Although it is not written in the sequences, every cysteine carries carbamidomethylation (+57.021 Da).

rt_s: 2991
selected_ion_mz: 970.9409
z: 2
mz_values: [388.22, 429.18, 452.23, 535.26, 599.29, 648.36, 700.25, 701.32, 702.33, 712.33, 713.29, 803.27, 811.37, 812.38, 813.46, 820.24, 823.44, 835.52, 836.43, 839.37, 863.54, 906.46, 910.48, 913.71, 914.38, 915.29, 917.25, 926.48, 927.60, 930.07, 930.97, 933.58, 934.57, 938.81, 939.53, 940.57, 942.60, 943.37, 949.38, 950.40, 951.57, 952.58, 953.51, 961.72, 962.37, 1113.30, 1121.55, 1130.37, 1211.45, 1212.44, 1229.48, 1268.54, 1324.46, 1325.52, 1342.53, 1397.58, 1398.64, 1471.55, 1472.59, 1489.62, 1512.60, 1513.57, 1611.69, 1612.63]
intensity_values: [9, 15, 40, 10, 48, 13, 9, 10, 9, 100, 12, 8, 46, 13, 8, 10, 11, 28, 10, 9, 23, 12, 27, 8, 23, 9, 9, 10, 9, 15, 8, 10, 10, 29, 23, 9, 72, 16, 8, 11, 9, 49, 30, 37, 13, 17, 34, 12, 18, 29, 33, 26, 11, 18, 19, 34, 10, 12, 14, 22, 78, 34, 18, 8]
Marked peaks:
452.23,y4
599.29,y5
712.33,y6
811.37,y7
1121.55,y9
1268.54,y10
1397.58,y11
1512.60,y12
1611.69,y13
863.54,y14 2+
429.18,b4
820.24,b7
1130.37,b9
1229.48,b10
1342.53,b11
1489.62,b12
803.27,b7-NH3
949.38,b8-H2O
950.40,b8-NH3
1113.30,b9-NH3
1211.45,b10-H2O
1212.44,b10-NH3
1324.46,b11-H2O
1325.52,b11-NH3
1471.55,b12-H2O
1472.59,b12-NH3
961.72,parent-H2O 2+
713.29,y6 13C
812.38,y7 13C
1398.64,y11 13C
1513.57,y12 13C
1612.63,y13 13C
Matches:
1. NTNVDEM(ox)FYVLFSM(ox)AK (very high)
Modifications: oxidation on M7 and oxidation on M14
Chemical formula: C86H129N19O28S2
Mass error: -1.2 ppm
Share of listed intensity explained: 61%
Backbone bonds with an ion: 10 of 15
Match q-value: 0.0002
Neutral mass: 1939.867 Da

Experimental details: The sample: run type: standard; material: synthetic tryptic peptide pool. For these measurements the instrument was Orbitrap Fusion ETD and fragmentation was done by CID. Low-resolution MS/MS; allow 0.5 m/z on fragment masses. Source: synthetic peptides.